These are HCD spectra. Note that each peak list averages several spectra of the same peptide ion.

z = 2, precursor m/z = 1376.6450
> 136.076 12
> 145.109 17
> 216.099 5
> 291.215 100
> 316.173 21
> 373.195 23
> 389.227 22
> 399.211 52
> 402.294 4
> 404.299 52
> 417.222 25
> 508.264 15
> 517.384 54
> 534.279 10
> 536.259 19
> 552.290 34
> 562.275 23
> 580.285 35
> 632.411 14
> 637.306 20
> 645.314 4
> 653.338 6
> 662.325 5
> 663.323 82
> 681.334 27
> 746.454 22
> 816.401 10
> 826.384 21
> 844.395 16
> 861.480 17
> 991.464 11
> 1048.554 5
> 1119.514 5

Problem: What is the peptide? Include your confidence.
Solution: (itraq4)-GNTYTYFQNIDEDADDNDLLK(itraq4), probability 0.99

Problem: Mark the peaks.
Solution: 136.076 = imm. Y | 145.109 = tag ion | 216.099 = internal-NT | 291.215 = y1 | 316.173 = b2 | 389.227 = a3 | 399.211 = b3-H2O | 404.299 = y2 | 417.222 = b3 | 517.384 = y3 | 552.290 = a4 | 562.275 = b4-H2O | 580.285 = b4 | 632.411 = y4 | 637.306 = y10-H2O++ | 653.338 = a5 | 663.323 = b5-H2O | 681.334 = b5 | 746.454 = y5 | 816.401 = a6 | 826.384 = b6-H2O | 844.395 = b6 | 861.480 = y6 | 991.464 = b7 | 1119.514 = b8

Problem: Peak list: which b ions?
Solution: b2, b3, b4, b5, b6, b7 and b8.

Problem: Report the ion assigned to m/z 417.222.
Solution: The signal at m/z 417.222 is annotated b3: the first 3 residues (GNT), charge 1+.